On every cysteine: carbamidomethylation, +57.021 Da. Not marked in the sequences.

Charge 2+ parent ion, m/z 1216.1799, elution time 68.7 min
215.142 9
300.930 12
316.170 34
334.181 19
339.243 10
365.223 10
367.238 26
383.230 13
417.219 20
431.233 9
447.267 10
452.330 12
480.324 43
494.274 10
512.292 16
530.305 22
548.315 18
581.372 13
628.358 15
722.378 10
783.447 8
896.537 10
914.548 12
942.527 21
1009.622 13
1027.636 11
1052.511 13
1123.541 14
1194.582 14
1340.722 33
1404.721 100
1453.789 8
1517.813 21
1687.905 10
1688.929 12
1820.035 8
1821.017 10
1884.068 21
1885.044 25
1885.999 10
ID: FSVLTPVGLLPIAASGADIDSLM[+15.9949]K 0.90
Formula: C110H183N25O34S
Bonds covered: 11 of 23
Protein: Glucose-6-phosphate isomerase (pgi, A0AAW9K0W1)
Taxon: Carnobacterium maltaromaticum
Observed mass: 2430.345 Da
Residues the ladder does not order: F1-V3, P6-V7, G8-L9, P11-I12, S15-D18, I19-D20, S21-K24
Identified fragments: [(215.14, "int LT"), (316.17, "b3-H2O"), (334.18, "b3"), (367.24, "int PVGL"), (447.27, "b4"), (480.32, "int PVGLL"), (494.27, "y4"), (530.31, "b5-H2O"), (548.32, "b5"), (722.38, "y6"), (783.45, "b8-H2O"), (896.54, "b9-H2O"), (914.55, "b9"), (942.53, "y19++"), (1009.62, "b10-H2O"), (1027.64, "b10"), (1052.51, "y10"), (1123.54, "y11"), (1194.58, "y12"), (1340.72, "y14-CH4SO"), (1404.72, "y14"), (1517.81, "y15"), (1687.91, "y17"), (1820.04, "y19-CH4SO"), (1884.07, "y19")]

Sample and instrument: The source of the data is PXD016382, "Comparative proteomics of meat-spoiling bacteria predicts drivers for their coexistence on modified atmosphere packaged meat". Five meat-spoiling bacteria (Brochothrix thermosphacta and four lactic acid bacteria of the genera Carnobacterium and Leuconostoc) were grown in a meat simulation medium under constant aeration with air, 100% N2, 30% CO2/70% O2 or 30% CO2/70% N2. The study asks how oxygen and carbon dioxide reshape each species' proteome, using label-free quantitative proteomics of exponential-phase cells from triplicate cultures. Conditions of this sample: material: bacterial cells; medium: meat simulation medium; time: exponential growth phase. Proteins were proteolysed with trypsin. Spectra were acquired by HCD fragmentation; the instrument was Q Exactive HF-X.